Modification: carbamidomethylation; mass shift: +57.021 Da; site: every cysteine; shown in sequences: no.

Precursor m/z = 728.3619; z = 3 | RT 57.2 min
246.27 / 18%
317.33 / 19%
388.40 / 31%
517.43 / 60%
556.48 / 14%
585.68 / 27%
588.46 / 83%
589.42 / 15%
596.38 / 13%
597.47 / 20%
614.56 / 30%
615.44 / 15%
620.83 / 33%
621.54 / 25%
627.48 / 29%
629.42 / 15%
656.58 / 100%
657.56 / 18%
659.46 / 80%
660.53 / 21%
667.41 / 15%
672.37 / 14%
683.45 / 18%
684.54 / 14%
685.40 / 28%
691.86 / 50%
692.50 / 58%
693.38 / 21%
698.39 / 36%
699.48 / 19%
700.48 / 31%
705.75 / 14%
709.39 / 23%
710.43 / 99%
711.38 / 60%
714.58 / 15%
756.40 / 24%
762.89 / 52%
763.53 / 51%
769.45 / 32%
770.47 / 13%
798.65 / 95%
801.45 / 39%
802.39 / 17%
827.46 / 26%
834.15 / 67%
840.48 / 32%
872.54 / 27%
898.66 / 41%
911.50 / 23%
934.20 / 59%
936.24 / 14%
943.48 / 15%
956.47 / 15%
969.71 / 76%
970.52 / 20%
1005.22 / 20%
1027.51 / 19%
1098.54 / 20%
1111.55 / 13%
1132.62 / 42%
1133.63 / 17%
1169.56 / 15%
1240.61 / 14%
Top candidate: EAAAAEAAAAEAAAAAAAAAAEAAAR (0.99)
Molecular formula: C89H147N29O35 | Calculated mass: 2182.0614 Da | Bond coverage: 16 of 25 | Source protein: Methyl-accepting transducer domain-containing protein (CHLRE_13g606350v5, A0A2K3D1G5) | Protein's organism: Chlamydomonas reinhardtii | Measured neutral mass: 2182.064 Da | Order taken from the database: E1-A8
Annotation: 246.27 = y2 | 317.33 = y3 | 388.40 = y4 | 517.43 = y5 | 588.46 = y6 | 659.46 = y7 | 801.45 = y9 | 872.54 = y10 | 614.56 = y15++ | 714.58 = y17++ | 685.40 = b8 | 756.40 = b9 | 827.46 = b10 | 1098.54 = b13 | 1169.56 = b14 | 585.68 = b14++ | 1240.61 = b15 | 620.83 = b15++ | 656.58 = b16++ | 691.86 = b17++ | 762.89 = b19++ | 798.65 = b20++ | 834.15 = b21++ | 898.66 = b22++ | 934.20 = b23++ | 969.71 = b24++ | 1005.22 = b25++ | 596.38 = b7-H2O | 667.41 = b8-H2O | 956.47 = b11 or y23++ | 1027.51 = b12 or y25++ | 589.42 = y6 13C | 660.53 = y7 13C | 802.39 = y9 13C

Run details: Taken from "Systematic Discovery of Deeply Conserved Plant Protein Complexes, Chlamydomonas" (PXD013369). The specimen is from Chlamydomonas reinhardtii. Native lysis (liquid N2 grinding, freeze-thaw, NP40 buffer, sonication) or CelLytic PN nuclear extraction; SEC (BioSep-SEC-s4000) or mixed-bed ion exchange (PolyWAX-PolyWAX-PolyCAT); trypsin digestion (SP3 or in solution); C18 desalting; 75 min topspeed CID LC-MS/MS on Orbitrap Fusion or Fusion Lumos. Recorded for this sample: run type: fraction series; material: whole cells; fraction: 50. Digest: trypsin. Note that fragmentation was by CID. Fragment tolerance: 0.5 m/z.